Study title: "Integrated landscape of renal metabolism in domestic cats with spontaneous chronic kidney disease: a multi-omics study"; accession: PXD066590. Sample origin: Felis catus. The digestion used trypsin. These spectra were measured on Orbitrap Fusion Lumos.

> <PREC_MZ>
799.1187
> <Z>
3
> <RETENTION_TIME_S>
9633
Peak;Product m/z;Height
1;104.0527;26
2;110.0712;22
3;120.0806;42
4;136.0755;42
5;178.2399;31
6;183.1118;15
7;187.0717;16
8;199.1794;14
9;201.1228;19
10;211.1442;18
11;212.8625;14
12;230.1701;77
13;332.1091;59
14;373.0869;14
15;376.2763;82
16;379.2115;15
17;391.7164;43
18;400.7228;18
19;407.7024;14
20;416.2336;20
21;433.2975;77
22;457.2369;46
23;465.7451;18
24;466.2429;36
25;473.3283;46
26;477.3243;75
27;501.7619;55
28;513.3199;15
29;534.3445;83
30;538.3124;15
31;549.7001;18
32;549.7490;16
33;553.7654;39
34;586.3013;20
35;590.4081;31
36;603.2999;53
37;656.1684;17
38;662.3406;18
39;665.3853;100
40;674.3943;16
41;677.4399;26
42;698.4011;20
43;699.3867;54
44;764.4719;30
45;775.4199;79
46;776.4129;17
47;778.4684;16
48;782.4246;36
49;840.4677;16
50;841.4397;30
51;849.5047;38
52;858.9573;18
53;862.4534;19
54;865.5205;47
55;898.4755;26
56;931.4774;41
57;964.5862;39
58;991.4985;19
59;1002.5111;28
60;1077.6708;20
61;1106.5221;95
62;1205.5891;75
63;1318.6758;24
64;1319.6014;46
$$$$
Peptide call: [TMT6plex]-EMATISEDVIIVTSSLTK[TMT6plex] (secure)
PTMs: a TMT 6/10/11-plex tag on the N-terminus and a TMT 6/10/11-plex tag on K18
Chemical formula: C99[13C]8H185N21[15N]2O35S
Precursor error: +0.4 ppm
Explained intensity: 37%
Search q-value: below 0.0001
Organism: Felis catus
Measured neutral mass: 2394.334 Da
Assignments: 1106.5221 (b8), 376.2763 (y1), 775.4199 (b5), 230.1701 (tag ion), 1205.5891 (b9), 477.3243 (y2), 332.1091 (SED internal), 865.5205 (y6), 964.5862 (y7), 590.4081 (y3), 764.4719 (y5), 677.4399 (y4), 104.0527 (imm. M), 1318.6758 (b10), 1077.6708 (y8), 991.4985 (b7), 862.4534 (b6), 662.3406 (b4)